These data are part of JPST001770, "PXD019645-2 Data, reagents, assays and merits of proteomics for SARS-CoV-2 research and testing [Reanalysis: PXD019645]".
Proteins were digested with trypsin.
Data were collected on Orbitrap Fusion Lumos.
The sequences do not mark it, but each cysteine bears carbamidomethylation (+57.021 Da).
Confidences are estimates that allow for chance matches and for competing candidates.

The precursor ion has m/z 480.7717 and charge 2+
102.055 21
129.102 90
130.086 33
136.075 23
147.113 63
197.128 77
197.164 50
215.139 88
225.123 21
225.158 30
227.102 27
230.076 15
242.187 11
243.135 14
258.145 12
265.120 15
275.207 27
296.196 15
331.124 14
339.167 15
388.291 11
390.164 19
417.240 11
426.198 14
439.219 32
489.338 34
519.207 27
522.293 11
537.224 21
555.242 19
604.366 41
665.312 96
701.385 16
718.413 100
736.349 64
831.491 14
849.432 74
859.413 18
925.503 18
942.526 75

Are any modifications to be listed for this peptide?
No, none to report.

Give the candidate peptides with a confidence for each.
#1 ELNDTLKK, high

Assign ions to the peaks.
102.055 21 a_1
129.102 90 y_1-H2O
130.086 33 y_1-NH3
136.075 23 n/a
147.113 63 y_1
197.128 77 n/a
197.164 50 n/a
215.139 88 a_2
225.123 21 b_2-H2O
225.158 30 n/a
227.102 27 n/a
230.076 15 n/a
242.187 11 n/a
243.135 14 b_2
258.145 12 n/a
265.120 15 n/a
275.207 27 y_2
296.196 15 n/a
331.124 14 int(NDT)
339.167 15 b_3-H2O
388.291 11 y_3
390.164 19 n/a
417.240 11 n/a
426.198 14 n/a
439.219 32 n/a
489.338 34 y_4
519.207 27 n/a
522.293 11 n/a
537.224 21 n/a
555.242 19 b_5-H2O
604.366 41 y_5
665.312 96 n/a
701.385 16 y_6-NH3
718.413 100 y_6
736.349 64 n/a
831.491 14 y_7
849.432 74 n/a
859.413 18 n/a
925.503 18 n/a
942.526 75 n/a

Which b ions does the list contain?
b2.